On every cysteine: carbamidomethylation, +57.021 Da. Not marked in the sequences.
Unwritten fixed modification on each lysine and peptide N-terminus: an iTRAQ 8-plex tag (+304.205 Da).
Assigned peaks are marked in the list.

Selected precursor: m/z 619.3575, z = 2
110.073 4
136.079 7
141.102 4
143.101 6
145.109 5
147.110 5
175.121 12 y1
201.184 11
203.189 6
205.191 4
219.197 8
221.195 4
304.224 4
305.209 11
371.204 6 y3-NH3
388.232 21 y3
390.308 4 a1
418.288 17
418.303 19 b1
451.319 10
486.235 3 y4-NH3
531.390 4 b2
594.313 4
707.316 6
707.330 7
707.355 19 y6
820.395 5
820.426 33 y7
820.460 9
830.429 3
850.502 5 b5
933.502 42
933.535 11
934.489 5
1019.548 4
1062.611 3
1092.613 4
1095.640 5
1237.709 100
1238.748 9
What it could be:
  IIGFDNVR	95%
Mods: only the fixed ones
Formula: C49[13C]7H92N15[15N]O15
Monoisotopic mass: 1236.7133 Da
Bonds covered: 4 of 7
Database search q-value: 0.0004
Taxon: Arachis hypogaea
Order not shown by the fragments: G3-D5, N6-V7

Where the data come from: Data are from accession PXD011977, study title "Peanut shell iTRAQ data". Derived from Arachis hypogaea. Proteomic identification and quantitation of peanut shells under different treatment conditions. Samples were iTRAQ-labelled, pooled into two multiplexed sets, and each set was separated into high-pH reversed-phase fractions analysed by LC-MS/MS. Recorded for this sample: run type: fraction series; material: shell; extract: high-pH reversed-phase peptide fraction; itraq channels: mixed treatment conditions. Proteins were cut into peptides with trypsin. For these measurements the instrument was TripleTOF 5600.